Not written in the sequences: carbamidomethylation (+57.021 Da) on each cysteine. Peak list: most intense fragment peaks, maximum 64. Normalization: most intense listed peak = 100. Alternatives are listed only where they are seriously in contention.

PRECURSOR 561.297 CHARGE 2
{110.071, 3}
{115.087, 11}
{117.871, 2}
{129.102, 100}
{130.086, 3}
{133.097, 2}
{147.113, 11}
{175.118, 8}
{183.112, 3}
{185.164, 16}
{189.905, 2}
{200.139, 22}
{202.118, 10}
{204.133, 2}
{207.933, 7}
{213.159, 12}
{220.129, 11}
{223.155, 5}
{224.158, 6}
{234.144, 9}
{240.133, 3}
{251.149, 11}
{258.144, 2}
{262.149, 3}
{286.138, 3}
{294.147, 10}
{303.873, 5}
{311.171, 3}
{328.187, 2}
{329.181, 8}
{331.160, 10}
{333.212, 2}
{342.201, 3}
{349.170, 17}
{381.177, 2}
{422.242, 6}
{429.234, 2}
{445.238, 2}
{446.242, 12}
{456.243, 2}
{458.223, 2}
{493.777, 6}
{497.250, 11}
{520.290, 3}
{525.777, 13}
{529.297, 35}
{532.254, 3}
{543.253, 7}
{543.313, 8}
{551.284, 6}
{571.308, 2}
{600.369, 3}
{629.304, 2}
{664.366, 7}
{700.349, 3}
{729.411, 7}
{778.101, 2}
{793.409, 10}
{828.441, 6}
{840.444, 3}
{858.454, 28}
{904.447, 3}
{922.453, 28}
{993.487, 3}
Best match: AKEELEKM[+15.9949]K, firm
Mods: oxidation on M8; Molecular formula: C47H84N12O17S; Theoretical neutral mass: 1120.5798 Da; Matched intensity: 60%; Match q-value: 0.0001; Protein: MICOS complex subunit MIC60 (IMMT, Q16891); Position in protein: 298-306; Neutral mass: 1120.579 Da; Residues the ladder does not order: none
Fragment annotation: 129.102 (y(1)-H2O), 529.297 (parent-CH4SO^2), 922.453 (y(7)), 858.454 (y(7)-CH4SO), 200.139 (b(2)), 525.777 (y(8)^2), 147.113 (y(1)), 294.147 (y(2)), 793.409 (y(6)), 329.181 (b(3)), 543.313 (a(5)), 729.411 (y(6)-CH4SO), 664.366 (y(5)), 422.242 (y(3)), 551.284 (y(4)), 828.441 (b(7)), 493.777 (y(8)-CH4SO^2), 130.086 (y(1)-NH3), 311.171 (b(3)-H2O), 600.369 (y(5)-CH4SO), 183.112 (b(2)-NH3), 904.447 (y(7)-H2O), 700.349 (b(6)), 458.223 (b(4)), 571.308 (b(5))

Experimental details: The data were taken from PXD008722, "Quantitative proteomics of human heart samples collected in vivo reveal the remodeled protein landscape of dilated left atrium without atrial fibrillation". The origin of the sample is Homo sapiens. Deep label-free proteomics of cardiac biopsies taken during mitral valve surgery from patients with mitral valve regurgitation and dilated left atrium but no atrial fibrillation, comparing right atrium, left atrium and left ventricle. These runs cover only right atrial biopsies from three individuals, each pre-fractionated into 12 high-pH fractions. Sample conditions: material: right atrium biopsy; clinical group: mitral valve regurgitation; fraction: 3. Enzyme: trypsin. Fragment spectra were generated by HCD and measured on Q Exactive.